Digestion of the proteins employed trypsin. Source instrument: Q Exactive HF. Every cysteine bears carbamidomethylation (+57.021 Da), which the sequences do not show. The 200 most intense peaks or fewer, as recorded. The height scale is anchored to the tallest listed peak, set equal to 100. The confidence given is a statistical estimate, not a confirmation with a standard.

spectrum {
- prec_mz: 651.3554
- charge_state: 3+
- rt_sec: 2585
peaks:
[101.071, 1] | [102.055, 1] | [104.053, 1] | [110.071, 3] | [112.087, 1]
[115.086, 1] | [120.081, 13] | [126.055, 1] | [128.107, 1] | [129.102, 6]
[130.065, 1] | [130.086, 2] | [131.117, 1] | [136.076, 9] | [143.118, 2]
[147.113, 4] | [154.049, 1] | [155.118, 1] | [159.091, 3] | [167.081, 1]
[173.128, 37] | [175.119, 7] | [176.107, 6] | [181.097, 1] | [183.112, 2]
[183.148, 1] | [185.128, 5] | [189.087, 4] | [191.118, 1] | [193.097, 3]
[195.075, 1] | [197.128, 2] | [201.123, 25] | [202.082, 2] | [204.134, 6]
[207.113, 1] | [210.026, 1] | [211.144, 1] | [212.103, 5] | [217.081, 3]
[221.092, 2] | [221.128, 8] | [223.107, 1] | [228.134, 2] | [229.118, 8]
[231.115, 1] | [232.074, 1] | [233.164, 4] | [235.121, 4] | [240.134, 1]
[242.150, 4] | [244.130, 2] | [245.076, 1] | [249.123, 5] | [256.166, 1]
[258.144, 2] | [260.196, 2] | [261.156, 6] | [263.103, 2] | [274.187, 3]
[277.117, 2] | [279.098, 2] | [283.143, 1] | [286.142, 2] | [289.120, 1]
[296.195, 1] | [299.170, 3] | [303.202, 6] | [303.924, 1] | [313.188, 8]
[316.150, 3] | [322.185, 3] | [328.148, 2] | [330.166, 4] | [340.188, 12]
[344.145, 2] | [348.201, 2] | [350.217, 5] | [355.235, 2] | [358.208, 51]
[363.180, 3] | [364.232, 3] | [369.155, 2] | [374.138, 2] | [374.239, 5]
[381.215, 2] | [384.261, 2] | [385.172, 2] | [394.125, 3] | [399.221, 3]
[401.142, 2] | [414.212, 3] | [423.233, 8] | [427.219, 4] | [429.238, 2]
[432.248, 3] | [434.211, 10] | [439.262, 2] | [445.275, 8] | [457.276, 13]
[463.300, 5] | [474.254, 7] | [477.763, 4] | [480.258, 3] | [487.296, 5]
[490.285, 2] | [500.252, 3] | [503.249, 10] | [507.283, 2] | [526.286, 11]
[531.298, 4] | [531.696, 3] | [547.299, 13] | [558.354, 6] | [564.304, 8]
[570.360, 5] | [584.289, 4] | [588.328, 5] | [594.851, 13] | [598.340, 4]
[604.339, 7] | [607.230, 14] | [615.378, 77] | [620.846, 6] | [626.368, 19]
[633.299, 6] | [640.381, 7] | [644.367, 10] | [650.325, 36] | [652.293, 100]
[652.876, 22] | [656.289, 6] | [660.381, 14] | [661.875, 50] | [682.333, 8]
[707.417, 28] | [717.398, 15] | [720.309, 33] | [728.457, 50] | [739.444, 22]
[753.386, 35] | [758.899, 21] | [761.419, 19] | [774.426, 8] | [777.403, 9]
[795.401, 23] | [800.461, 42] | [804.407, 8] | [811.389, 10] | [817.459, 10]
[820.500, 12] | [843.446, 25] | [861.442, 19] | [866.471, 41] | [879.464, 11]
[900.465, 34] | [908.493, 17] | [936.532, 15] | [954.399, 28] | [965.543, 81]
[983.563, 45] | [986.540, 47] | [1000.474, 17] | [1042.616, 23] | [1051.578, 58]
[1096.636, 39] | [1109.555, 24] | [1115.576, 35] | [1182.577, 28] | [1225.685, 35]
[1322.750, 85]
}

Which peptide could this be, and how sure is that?
SLLDSNPELYIHIVPNK
ID confidence: near certain

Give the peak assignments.
ion	m/z
imm E	102.06
imm H	110.07
y1-H2O+	129.10
y1-NH3+	130.09
imm Y	136.08
y1+	147.11
a2+	173.13
b2-H2O+	183.11
b2+	201.12
y2-NH3+	244.13
y2+	261.16
b3-H2O+	296.20
LDS internal	316.15
PEL internal	340.19
HIV internal	350.22
y3+	358.21
IHI internal	364.23
YIH internal	414.21
b4+	429.24
y4-H2O+	439.26
y4+	457.28
IHIV internal	463.30
PELY internal	503.25
y5+	570.36
y10-H2O++	604.34
y11++	661.88
y6+	707.42
y7+	820.50
y8+	983.56
y9+	1096.64
y10+	1225.69
y11+	1322.75
Probable second peptide in the scan: AIEWAIENVVR [z=2] - y1+ 175.12, b2+ 185.13, y2+ 274.19, y4+ 487.30, b4+ 500.25, y7+ 800.46, y8+ 986.54, y9+ 1115.58